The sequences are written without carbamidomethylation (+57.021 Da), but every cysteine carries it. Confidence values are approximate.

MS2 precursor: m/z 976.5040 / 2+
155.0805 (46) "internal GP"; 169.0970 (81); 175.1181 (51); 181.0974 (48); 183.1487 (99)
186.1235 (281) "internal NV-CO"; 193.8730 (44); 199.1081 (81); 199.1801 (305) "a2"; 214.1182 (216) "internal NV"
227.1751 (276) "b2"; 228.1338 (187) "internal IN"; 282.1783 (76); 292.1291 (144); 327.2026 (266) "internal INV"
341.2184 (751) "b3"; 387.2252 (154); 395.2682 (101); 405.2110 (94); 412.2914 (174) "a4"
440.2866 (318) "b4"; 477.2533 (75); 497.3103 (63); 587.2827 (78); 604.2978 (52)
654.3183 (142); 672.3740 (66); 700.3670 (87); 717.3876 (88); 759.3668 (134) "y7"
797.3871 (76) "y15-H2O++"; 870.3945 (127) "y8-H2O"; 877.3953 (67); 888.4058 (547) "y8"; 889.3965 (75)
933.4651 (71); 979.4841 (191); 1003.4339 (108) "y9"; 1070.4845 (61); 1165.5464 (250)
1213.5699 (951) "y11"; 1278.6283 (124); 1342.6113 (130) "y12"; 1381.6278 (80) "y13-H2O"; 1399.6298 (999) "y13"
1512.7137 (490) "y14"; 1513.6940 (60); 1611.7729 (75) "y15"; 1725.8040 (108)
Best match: IINVIGEPIDERGPVDTD
Reliability: 99%
Other possibilities: none in contention
Modifications: none; Theoretical neutral mass: 1950.9898 Da; Precursor mass error: +1.8 ppm; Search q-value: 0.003; Observed mass: 1950.993 Da; Cleavage: one end was not made by the enzyme

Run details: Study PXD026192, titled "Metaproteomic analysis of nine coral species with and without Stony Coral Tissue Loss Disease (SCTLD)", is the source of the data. The sample: organism: Dichocoenia stokesii; material: coral nubbin (tissue with skeleton). Digestion protease: trypsin. MS instrument: Orbitrap Fusion Lumos.